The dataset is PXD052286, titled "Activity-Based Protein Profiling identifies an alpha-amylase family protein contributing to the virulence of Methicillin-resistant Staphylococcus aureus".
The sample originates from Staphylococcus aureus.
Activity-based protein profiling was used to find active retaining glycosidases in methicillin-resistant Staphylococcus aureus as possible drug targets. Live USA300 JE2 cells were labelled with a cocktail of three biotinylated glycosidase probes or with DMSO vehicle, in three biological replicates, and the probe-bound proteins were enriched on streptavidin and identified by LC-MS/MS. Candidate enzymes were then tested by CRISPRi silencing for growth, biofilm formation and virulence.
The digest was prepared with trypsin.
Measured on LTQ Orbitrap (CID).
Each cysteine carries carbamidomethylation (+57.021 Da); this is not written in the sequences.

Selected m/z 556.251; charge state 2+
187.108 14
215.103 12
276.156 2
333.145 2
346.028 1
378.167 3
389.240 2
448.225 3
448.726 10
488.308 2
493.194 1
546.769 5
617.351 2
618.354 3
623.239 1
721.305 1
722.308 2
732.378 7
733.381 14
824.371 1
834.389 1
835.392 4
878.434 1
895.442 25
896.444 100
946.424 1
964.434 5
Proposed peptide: TWEWNYGR (0.60)
Observed mass: 1110.487 Da
Labelled peaks: y6 824.371